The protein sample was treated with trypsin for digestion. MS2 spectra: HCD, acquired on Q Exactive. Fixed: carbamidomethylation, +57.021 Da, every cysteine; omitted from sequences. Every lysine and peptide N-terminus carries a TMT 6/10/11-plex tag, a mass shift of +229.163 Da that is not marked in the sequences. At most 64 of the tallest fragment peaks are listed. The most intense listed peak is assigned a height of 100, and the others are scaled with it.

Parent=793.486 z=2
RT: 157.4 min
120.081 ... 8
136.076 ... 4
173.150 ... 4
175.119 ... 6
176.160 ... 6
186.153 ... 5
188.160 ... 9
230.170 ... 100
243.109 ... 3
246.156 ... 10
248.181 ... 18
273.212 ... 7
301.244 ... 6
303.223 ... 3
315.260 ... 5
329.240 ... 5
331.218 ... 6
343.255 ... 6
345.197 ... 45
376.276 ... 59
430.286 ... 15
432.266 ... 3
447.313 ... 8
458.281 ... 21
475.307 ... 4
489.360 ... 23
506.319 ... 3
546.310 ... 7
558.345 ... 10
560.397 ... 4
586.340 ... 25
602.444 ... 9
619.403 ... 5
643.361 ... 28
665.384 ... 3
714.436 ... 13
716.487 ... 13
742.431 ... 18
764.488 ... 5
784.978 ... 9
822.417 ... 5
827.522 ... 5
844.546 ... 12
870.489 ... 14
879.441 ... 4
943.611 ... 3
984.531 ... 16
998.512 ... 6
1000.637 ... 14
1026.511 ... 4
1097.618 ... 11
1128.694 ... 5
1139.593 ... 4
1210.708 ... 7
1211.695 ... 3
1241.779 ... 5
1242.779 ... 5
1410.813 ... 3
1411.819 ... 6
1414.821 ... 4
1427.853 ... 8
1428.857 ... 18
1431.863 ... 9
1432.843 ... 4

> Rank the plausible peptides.
DLQGVQNLLK (confidence 99%)

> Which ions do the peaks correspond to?
230.170 [cleaved tag]; 376.276 [y1]; 345.197 [b1]; 643.361 [b4]; 586.340 [b3]; 489.360 [y2]; 458.281 [b2]; 742.431 [b5]; 984.531 [b7]; 430.286 [a2]; 870.489 [b6]; 1000.637 [y7]; 714.436 [a5]; 716.487 [y4]; 844.546 [y5]; 1097.618 [b8]; 558.345 [a3]; 602.444 [y3]; 784.978 [parent-17^2+]; 1210.708 [b9]; 1242.779 [y9 iso1]; 1241.779 [y9]; 1128.694 [y8]; 827.522 [y5-17]; 943.611 [y6]; 243.109 [internal QN]

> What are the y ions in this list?
y1, y2, y3, y4, y5, y6, y7, y8 and y9.

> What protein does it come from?
Spectrin alpha chain, erythrocytic 1 (SPTA1, P02549), residues 1744 to 1753.

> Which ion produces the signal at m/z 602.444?
The identity of the m/z 602.444 peak is y3: the last 3 residues (LLK), charge 1+.